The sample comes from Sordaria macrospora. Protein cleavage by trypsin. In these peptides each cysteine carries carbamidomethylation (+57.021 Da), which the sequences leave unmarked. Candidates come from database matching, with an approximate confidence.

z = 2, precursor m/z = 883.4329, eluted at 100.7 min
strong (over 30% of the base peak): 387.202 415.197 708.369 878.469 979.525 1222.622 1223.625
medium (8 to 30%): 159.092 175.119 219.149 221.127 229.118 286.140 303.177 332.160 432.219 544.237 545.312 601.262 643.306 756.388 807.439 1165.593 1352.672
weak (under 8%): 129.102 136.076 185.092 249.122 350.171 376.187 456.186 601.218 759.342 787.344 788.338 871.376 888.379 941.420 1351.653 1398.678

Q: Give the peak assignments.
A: 175.119 y1 +R; 303.177 y2 +Q; 432.219 y3 +E; 545.312 y4 +L; 708.369 y5 +Y; 807.439 y6 +V; 878.469 y7 +A; 979.525 y8 +T; 1165.593 y9 +W; 1222.622 y10 +G; 1351.653 y11 +E; 415.197 b4; 544.237 b5 +E; 601.262 b6 +G; 787.344 b7 +W; 888.379 b8 +T; 871.376 b8-NH3; 941.420 b9-H2O; 387.202 a4; 759.342 a7; 229.118 VE internal; 286.140 VEG internal; 376.187 FVE internal; 136.076 Imm-Y; 159.092 Imm-W; 1223.625 y10 iso1

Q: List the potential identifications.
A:
1. (-17.03)-QGFVEGWTAVYLEQR (0.99)
Probable second peptide in the scan: TFTLPSDISSDSPSETDILFDFSK [z=3] - 249.122 b2; 350.171 b3; 643.306 y5; 756.388 y6; 1398.678 y12